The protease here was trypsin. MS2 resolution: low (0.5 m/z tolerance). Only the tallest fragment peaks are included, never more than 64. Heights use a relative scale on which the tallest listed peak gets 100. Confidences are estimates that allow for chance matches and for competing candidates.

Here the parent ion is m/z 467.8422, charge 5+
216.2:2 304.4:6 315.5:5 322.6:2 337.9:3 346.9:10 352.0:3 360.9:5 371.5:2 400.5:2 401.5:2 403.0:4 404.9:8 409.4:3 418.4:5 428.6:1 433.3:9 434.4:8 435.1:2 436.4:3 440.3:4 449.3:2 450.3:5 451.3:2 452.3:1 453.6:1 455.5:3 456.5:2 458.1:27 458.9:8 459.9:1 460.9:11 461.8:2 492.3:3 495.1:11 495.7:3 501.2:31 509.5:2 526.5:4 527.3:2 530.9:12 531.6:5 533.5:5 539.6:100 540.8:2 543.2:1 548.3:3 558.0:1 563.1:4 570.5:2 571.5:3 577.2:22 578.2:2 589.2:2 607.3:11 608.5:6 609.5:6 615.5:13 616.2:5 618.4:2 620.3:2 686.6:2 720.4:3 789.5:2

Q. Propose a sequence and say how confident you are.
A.
1. SKFEDLDEAVKSDLEVHFVK | 99%

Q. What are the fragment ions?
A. 216.2 = b2, 458.1 = y12+++, 492.3 = b4, 495.1 = y13-H2O+++, 501.2 = y13+++, 539.6 = y14+++, 577.2 = y15+++, 589.2 = b5-H2O, 607.3 = b5, 615.5 = y16+++, 720.4 = b6

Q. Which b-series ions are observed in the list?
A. b2, b4, b5 and b6.

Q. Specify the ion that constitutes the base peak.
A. That's y14+++ at m/z 539.6, in other words the last 14 residues (DEAVKSDLEVHFVK), charge 3+.

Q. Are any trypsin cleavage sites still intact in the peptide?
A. n = 2; after K2 and K11.